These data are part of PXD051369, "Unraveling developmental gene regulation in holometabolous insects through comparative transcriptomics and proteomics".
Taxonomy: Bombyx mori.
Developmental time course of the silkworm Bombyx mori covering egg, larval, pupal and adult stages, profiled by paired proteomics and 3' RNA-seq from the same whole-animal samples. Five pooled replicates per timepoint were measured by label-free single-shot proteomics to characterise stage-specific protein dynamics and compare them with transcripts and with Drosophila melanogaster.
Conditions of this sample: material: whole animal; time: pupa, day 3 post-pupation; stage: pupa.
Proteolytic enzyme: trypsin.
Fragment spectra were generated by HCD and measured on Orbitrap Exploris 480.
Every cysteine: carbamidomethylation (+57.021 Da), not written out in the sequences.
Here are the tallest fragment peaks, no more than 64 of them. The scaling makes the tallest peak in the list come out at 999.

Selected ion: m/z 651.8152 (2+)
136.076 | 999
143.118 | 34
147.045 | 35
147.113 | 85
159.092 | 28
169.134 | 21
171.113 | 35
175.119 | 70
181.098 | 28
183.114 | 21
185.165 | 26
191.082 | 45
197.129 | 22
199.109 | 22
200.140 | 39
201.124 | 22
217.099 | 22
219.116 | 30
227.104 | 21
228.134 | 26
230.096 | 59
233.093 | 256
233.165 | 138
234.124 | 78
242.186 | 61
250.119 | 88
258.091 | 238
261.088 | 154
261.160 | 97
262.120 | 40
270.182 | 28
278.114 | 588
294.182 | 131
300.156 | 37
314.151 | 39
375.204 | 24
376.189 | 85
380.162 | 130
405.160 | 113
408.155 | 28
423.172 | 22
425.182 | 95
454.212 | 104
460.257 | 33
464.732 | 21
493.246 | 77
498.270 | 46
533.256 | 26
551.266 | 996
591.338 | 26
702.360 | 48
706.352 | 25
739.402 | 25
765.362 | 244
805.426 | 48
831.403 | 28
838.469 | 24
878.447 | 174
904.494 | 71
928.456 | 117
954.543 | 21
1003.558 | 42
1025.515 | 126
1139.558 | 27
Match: YNFLDVPCFK - high, 99%
Calculated mass: 1301.6114 Da
Protein: Mannose-P-dolichol utilization defect 1 protein homolog (692905, Q2F5W2)
Position in protein: 25-34
Neutral mass: 1301.616 Da
Order taken from the database: D5-V6
Assigned peaks:
136.076 | 999 "imm(Y)"
143.118 | 34 "?"
147.045 | 35 "?"
147.113 | 85 "y1"
159.092 | 28 "?"
169.134 | 21 "internal VP-CO"
171.113 | 35 "?"
175.119 | 70 "?"
181.098 | 28 "?"
183.114 | 21 "?"
185.165 | 26 "?"
191.082 | 45 "?"
197.129 | 22 "internal VP"
199.109 | 22 "?"
200.140 | 39 "?"
201.124 | 22 "?"
217.099 | 22 "?"
219.116 | 30 "?"
227.104 | 21 "?"
228.134 | 26 "?"
230.096 | 59 "internal PC-CO"
233.093 | 256 "?"
233.165 | 138 "internal FL-CO"
234.124 | 78 "internal NF-CO"
242.186 | 61 "?"
250.119 | 88 "a2"
258.091 | 238 "internal PC"
261.088 | 154 "b2-NH3"
261.160 | 97 "internal FL"
262.120 | 40 "internal NF"
270.182 | 28 "?"
278.114 | 588 "b2"
294.182 | 131 "y2"
300.156 | 37 "?"
314.151 | 39 "?"
375.204 | 24 "internal NFL"
376.189 | 85 "internal FLD"
380.162 | 130 "?"
405.160 | 113 "internal PCF"
408.155 | 28 "b3-NH3"
423.172 | 22 "?"
425.182 | 95 "b3"
454.212 | 104 "y3"
460.257 | 33 "?"
464.732 | 21 "?"
493.246 | 77 "?"
498.270 | 46 "?"
533.256 | 26 "y4-H2O"
551.266 | 996 "y4"
591.338 | 26 "?"
702.360 | 48 "?"
706.352 | 25 "?"
739.402 | 25 "?"
765.362 | 244 "y6"
805.426 | 48 "?"
831.403 | 28 "b7-H2O"
838.469 | 24 "?"
878.447 | 174 "y7"
904.494 | 71 "?"
928.456 | 117 "?"
954.543 | 21 "?"
1003.558 | 42 "?"
1025.515 | 126 "y8"
1139.558 | 27 "y9"